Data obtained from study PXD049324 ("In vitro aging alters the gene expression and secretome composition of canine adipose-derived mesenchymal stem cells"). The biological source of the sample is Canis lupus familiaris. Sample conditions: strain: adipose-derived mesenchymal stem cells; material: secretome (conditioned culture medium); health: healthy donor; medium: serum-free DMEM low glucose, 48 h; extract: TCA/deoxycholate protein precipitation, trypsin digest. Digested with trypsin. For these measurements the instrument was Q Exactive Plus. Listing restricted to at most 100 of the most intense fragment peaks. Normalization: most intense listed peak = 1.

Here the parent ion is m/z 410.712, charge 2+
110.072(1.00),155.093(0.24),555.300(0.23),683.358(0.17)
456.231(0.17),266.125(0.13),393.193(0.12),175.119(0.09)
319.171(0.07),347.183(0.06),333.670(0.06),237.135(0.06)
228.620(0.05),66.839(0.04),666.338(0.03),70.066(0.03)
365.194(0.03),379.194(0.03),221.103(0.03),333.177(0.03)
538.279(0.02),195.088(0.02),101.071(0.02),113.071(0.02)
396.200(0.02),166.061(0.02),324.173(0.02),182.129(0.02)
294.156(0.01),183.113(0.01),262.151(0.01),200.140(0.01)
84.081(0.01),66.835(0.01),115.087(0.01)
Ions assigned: y_1 at 175.119, y_2 at 262.151, y_3 at 319.171, y_4 at 456.231, y_4(2+) at 228.620, y_5 at 555.300, y_6 at 683.358, b_2 at 266.125, b_3 at 365.194, y_5-NH3 at 538.279, y_6-NH3 at 666.338, y_6-H2O(2+) at 333.177, y_6-NH3(2+) at 333.670, b_3-H2O at 347.183, HG internal at 195.088, VH internal at 237.135, VHG internal at 294.156, immonium Q at 101.071, immonium H at 110.072
Possible peptides:
  HQVHGSR, 99%
Formula: C33H53N15O10 | Intensity explained: 78% | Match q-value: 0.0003 | Stretches of unproven order: none